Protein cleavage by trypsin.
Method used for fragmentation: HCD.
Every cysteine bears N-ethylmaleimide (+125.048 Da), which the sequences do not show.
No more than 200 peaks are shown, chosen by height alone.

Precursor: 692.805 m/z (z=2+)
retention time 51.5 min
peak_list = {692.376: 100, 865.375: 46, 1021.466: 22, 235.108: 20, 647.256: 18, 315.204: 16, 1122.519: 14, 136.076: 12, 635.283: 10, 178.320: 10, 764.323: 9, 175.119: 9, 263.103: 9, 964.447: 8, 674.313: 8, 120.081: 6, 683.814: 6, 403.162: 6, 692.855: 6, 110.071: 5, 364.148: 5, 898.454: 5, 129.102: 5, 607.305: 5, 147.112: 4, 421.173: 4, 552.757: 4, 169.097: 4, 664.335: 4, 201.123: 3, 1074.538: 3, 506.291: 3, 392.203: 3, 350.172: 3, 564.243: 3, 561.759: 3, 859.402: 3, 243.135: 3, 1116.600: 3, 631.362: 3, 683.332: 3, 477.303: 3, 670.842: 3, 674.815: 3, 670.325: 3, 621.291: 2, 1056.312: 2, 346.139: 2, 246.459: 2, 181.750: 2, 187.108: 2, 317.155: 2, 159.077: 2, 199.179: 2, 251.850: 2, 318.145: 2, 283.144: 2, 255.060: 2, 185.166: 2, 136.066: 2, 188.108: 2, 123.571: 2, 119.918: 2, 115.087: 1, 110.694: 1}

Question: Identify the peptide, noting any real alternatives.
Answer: DFTGVTEAEMER (confidence 99%)

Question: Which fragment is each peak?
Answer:
mz,ion
175.119,y1 +R
564.243,y4 +EME
635.283,y5 +A
764.323,y6 +E
865.375,y7 +T
964.447,y8 +V
1021.466,y9 +G
1122.519,y10 +T
561.759,y10^2
263.103,b2 +DF
364.148,b3 +T
421.173,b4 +G
621.291,b6 +VT
552.757,y10-H2O^2
346.139,b3-H2O
403.162,b4-H2O
235.108,a2
159.077,internal TG
201.123,internal VT
120.081,immonium F

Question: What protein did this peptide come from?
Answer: Pre-mRNA-splicing factor SLU7 (AAT19DRAFT_13474, A0A2T0AEN5, Rhodotorula toruloides), residues 540 to 551.

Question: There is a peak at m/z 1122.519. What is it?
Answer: For m/z 1122.519, the assignment is y10: the last 10 residues (TGVTEAEMER), charge 1+.

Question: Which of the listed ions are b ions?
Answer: b2, b3, b4 and b6.